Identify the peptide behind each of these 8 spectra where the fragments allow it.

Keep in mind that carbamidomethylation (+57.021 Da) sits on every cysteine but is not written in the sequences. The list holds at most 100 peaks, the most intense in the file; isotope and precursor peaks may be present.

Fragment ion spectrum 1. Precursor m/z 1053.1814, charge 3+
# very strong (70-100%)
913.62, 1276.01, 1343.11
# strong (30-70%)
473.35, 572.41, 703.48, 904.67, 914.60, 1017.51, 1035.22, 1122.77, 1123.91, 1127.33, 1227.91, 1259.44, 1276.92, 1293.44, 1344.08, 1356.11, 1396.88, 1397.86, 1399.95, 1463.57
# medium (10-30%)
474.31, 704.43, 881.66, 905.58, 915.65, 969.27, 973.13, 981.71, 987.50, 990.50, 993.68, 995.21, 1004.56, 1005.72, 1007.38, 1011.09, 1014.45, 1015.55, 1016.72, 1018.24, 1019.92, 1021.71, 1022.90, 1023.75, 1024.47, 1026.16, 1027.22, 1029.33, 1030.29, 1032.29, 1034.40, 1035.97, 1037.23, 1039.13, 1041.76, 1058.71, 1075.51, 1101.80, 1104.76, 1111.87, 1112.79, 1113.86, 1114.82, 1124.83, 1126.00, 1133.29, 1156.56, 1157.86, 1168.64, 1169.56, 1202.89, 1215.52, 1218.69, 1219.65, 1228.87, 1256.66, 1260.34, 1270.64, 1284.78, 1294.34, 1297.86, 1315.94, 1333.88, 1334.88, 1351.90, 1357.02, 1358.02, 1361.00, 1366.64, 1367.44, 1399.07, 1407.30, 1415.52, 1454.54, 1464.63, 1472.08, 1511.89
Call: TIIQAISDLRDAVDGDSDDDQPIMVLQGR selected as M+1 (prob. 98%)
Peak annotations:
473.35,y4
474.31,y4 13C
572.41,y5
703.48,y6
704.43,y6 13C
913.62,y8
914.60,y8 13C
1023.75,y19 2+
1041.76,y9
1058.71,b20 2+
1101.80,y20 2+
1122.77,b21 2+
1156.56,y10
1227.91,b23 2+
1259.44,y23 2+
1293.44,b24 2+
1297.86,b12
1315.94,y24 2+
1333.88,b25-H2O 2+
1343.11,b25 2+
1396.88,b13
1397.86,b13 13C
1415.52,y26 2+
1463.57,b27 2+
1472.08,y27 2+
1511.89,b14

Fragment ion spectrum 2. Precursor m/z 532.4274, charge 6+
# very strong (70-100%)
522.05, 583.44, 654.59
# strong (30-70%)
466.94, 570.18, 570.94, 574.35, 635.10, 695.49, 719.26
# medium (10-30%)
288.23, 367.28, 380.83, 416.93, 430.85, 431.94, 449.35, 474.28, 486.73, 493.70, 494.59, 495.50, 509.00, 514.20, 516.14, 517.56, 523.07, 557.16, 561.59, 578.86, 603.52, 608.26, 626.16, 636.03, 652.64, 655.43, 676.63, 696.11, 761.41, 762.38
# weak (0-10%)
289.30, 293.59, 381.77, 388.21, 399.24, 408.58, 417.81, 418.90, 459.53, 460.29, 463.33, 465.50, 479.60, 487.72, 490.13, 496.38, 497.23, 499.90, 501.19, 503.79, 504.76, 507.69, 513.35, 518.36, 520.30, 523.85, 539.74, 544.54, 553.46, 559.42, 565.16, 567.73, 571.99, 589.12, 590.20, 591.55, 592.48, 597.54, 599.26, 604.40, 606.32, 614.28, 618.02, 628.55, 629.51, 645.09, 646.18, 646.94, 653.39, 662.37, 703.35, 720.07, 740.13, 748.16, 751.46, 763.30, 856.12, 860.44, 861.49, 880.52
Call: VDHYVFVSSAGAYKADPIEPMHVEGDARK selected as M+1 (prob. 95%)
Peak annotations:
430.85,b7 2+
474.28,b8 2+
522.05,y9 2+
553.46,b10 2+
614.28,b5
676.63,y18 3+
695.49,y19 3+
719.26,y20 3+
761.41,b6
762.38,b6 13C
860.44,b7
861.49,b7 13C

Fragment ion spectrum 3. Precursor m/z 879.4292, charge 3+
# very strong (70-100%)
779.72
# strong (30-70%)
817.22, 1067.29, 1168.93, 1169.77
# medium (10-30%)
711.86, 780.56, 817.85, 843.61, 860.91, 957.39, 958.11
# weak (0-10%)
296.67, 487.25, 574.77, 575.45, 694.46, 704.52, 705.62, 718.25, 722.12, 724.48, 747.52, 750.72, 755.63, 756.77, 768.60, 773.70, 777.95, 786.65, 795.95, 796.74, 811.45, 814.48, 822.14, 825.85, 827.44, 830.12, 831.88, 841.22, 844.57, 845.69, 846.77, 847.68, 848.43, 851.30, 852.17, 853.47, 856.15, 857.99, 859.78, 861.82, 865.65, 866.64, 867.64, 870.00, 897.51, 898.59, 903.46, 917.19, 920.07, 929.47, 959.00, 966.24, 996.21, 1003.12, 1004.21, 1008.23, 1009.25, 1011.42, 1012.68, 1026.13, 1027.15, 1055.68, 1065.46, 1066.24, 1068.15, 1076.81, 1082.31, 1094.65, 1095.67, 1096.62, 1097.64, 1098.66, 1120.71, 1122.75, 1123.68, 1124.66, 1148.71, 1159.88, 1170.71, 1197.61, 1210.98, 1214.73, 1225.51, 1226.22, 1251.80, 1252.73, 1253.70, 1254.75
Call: SVLPSTHPNYLYDSGLSPDFNRR selected as M+1 (prob. 90%); alternatively SVLPSTHPN[Deamidated]YLYDSGLSPDFNRR (prob. 10%)
Either deamidation, or the instrument picked a heavier isotope.
Peak annotations (top candidate):
779.72,y20 3+
817.22,y21 3+
957.39,y16 2+
1026.13,y17 2+
1148.71,y10
1168.93,y20 2+

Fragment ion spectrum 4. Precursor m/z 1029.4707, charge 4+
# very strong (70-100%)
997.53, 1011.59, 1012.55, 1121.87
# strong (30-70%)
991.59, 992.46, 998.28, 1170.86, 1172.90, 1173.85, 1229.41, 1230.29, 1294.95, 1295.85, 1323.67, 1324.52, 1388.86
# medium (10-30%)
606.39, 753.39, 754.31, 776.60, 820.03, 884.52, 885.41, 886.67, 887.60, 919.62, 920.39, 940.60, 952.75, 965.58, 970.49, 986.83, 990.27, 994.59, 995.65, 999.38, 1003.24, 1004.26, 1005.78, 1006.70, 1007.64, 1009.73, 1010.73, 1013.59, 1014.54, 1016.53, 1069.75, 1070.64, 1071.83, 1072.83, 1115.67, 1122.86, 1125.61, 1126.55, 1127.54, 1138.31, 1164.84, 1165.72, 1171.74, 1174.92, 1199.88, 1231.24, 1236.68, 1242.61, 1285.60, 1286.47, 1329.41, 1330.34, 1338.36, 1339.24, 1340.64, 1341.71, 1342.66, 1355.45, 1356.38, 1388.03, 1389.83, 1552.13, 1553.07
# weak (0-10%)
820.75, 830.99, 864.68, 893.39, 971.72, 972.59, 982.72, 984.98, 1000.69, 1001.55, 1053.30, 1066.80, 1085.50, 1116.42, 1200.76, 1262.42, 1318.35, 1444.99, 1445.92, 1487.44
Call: KCNTPFYSFMIAISDVCHTAIMSVNTIQMFSQEDK selected as M+1 (prob. 65%); alternatively KCNTPFYSFMIAISDVCHTAIMSVN[Deamidated]TIQMFSQEDK (prob. 20%); alternatively KCN[Deamidated]TPFYSFMIAISDVCHTAIMSVNTIQMFSQEDK (prob. 10%)
Either deamidation, or the instrument picked a heavier isotope.
Peak annotations (top candidate):
606.39,y5
753.39,y6
754.31,y6 13C
830.99,b14 2+
884.52,y7
885.41,y7 13C
893.39,b7-H2O
997.53,b26 3+
998.28,b8
999.38,b8 13C
1125.61,y9
1126.55,y9 13C
1127.54,b9-H2O
1172.90,b20 2+
1229.41,b21 2+
1294.95,b22 2+
1338.36,b23 2+
1340.64,y11
1341.71,y11 13C
1388.03,b24 2+
1444.99,b25 2+

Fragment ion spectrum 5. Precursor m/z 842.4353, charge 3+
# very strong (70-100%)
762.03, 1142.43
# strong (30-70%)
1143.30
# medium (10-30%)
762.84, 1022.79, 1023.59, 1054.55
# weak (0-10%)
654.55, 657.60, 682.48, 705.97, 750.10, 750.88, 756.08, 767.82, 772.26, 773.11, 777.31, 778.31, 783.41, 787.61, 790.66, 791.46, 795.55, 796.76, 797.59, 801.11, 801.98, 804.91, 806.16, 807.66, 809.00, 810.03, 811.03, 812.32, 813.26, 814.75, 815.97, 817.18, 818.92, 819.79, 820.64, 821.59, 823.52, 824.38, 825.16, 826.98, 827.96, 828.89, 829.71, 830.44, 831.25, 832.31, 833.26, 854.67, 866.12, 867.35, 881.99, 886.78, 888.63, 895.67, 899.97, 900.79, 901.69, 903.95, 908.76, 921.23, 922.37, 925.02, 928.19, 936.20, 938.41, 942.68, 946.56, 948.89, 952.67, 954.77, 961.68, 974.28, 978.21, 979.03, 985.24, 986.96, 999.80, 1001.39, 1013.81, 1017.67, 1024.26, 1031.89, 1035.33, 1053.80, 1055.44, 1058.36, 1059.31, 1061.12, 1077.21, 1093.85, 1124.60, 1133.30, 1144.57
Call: IKPAAPSEEGSGGGAATTTPTAAKPTR selected as M+1 (prob. 45%)
Peak annotations:
762.03,y25 3+
1022.79,y22 2+
1124.60,b12
1142.43,y25 2+

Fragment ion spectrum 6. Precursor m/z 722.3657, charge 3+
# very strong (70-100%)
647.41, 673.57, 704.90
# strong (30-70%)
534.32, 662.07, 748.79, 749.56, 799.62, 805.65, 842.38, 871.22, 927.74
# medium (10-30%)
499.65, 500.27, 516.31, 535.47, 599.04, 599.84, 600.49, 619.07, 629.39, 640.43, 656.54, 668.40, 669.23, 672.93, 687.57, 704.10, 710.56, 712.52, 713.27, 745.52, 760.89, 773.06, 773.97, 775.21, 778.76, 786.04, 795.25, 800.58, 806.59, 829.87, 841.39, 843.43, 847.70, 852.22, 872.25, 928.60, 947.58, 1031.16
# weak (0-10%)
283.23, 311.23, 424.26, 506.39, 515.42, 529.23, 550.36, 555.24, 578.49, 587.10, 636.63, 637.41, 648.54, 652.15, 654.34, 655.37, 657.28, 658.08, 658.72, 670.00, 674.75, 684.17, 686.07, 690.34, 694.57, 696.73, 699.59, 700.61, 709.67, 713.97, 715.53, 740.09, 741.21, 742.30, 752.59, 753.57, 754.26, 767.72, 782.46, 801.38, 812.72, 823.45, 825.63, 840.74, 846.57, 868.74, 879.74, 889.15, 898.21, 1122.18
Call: FYLMLGQLEARPGGGGAEAAR selected as M+1 (prob. 99%)
Peak annotations:
283.23,a2
311.23,b2
424.26,b3
499.65,y11 2+ or y16 3+
555.24,b4
656.54,y14 2+
662.07,b11 2+
668.40,b5
710.56,b12 2+
745.52,y9
748.79,y16 2+
805.65,y17 2+
842.38,y10
843.43,y10 13C
871.22,y18 2+
927.74,y19 2+

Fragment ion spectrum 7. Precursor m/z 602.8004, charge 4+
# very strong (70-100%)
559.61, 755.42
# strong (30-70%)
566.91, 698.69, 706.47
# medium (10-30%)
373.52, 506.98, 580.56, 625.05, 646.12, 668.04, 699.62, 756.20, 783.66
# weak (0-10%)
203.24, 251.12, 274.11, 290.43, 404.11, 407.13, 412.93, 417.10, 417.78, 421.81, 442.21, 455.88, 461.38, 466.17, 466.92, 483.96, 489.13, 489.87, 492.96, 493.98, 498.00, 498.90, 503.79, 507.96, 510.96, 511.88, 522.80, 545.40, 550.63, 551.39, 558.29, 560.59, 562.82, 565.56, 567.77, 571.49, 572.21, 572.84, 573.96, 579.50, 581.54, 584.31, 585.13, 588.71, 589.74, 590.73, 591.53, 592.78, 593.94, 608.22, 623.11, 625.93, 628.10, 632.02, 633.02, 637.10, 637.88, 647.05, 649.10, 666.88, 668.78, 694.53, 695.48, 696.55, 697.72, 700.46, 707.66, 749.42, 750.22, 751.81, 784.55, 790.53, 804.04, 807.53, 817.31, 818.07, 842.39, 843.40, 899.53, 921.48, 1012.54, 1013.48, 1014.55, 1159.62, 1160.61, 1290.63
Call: GSFDGHLQGLFMPVNLDHPGLR selected as M+1 (prob. 85%)
Peak annotations:
417.10,y11 3+
442.21,y4
466.17,y12 3+
506.98,b10 2+
559.61,y10 2+ or y15-H2O 3+
571.49,b11-H2O 2+
580.56,b11 2+
625.05,y11 2+
646.12,b12 2+
668.04,y18 3+
698.69,y12 2+
706.47,y19 3+
783.66,y14 2+
1012.54,b10
1159.62,b11
1160.61,b11 13C

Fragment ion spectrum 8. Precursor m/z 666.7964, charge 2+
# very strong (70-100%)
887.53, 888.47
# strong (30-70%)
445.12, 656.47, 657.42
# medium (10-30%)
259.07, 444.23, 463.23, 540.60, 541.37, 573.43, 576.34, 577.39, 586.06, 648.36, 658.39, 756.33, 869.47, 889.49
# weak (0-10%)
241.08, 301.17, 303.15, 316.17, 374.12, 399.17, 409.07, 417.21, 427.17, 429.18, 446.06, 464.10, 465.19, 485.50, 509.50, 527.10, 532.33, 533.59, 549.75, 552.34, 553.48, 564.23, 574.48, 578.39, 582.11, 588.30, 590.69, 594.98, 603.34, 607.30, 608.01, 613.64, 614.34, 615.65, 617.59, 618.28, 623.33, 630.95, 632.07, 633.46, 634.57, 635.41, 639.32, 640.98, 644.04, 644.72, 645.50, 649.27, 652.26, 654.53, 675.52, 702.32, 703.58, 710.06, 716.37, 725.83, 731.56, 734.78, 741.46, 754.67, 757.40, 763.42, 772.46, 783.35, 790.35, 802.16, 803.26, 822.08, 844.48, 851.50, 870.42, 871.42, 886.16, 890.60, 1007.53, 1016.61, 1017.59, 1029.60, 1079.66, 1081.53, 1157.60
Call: ADEEPDVLCQR selected as M+1 (prob. 99%)
Peak annotations:
303.15,y2
316.17,b3
417.21,a4
427.17,b4-H2O
444.23,y7 2+
445.12,b4
446.06,b4 13C
463.23,y3
464.10,y3 13C
573.43,y9 2+
576.34,y4
577.39,y4 13C
639.32,b6-H2O
756.33,b7
757.40,b7 13C
772.46,y6-H2O
790.35,y6
851.50,b8-H2O
869.47,b8
887.53,y7
1016.61,y8
1017.59,y8 13C
1029.60,b9
1157.60,b10

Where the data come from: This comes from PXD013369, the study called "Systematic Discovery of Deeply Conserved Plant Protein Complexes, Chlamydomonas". The sample analysed here came from Chlamydomonas reinhardtii. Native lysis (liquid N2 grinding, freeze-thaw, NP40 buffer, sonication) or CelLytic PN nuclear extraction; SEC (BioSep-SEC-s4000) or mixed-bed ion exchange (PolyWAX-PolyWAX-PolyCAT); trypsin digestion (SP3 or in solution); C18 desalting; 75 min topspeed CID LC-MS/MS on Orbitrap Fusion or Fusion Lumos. Sample details: run type: fraction series; strain: UTEX 2337 (cell wall-less); material: whole cells; extract: nuclear extract (CelLytic PN kit); method: size exclusion fractionation (BioSep-SEC-s4000), Orbitrap Fusion; fraction: 34. Proteolytic enzyme: trypsin. Low-resolution MS/MS; allow 0.5 m/z on fragment masses.